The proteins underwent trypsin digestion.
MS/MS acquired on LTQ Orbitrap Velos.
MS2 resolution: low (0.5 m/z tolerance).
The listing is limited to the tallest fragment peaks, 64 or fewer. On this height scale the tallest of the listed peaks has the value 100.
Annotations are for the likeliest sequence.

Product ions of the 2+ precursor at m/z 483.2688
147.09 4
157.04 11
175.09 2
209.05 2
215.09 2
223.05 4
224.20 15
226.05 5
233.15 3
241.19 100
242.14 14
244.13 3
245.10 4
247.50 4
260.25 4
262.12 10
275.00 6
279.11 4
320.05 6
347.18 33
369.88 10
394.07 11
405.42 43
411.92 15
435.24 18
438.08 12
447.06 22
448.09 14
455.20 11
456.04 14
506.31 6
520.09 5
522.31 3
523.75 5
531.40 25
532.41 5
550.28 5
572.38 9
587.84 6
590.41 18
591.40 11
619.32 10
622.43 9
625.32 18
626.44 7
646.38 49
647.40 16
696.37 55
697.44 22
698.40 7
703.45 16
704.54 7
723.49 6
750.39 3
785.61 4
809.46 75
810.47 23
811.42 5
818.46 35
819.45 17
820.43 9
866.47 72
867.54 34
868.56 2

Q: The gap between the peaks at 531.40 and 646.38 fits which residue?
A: With a residue mass of 115.03, aspartate (D) matches the gap of 114.98.

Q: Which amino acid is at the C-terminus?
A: Lysine (K)

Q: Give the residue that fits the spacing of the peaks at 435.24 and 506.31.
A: The gap equals 71.07 and corresponds to alanine (A), which has a residue mass of 71.04.

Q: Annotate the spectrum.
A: 147.09 is y1+, 157.04 is b2+, 260.25 is y2+, 320.05 is b3+, 347.18 is y3+, 405.42 is y7++, 435.24 is b4+, 506.31 is b5+, 531.40 is y5+, 532.41 is y5+ isotope, 619.32 is b6+, 646.38 is y6+, 647.40 is y6+ isotope, 809.46 is y7+, 810.47 is y7+ isotope, 819.45 is b8+, 820.43 is b8+ isotope, 866.47 is y8+, 867.54 is y8+ isotope

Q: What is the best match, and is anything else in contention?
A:
1. VGYDAISLK | 99%

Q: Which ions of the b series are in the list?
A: b2, b3, b4, b5, b6 and b8.

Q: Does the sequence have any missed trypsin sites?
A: There are none.

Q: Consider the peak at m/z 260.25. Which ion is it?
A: The signal at m/z 260.25 corresponds to y2+, namely the last 2 residues (LK), charge 1+.